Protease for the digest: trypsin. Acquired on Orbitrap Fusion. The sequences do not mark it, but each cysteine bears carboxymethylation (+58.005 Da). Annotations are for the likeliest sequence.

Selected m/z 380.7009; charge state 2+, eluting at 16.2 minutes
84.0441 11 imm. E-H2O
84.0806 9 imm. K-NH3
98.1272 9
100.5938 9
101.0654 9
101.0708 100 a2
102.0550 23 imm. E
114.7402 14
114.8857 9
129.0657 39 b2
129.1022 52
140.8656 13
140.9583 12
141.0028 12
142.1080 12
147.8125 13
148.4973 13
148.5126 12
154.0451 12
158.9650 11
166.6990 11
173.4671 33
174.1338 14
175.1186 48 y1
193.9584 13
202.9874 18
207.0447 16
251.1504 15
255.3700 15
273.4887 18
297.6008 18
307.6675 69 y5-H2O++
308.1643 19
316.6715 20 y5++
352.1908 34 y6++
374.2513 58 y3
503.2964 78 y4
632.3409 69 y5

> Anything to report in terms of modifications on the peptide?
No modifications to list.

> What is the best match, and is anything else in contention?
GAEEAKR
Estimated confidence: high
Other candidates: none close

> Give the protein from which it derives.
Testis specific 10 interacting protein (TSGA10IP, A0A8D0VW67), residues 218 to 224; it is shared, with other genes numbering 3.

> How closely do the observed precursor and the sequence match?
The calculated value is m/z 380.7010, and the resulting error is -0.4 ppm.

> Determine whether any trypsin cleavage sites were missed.
Missed after K6; count 1.

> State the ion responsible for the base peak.
m/z 101.0708: a2, the first 2 residues (GA), charge 1+, minus CO.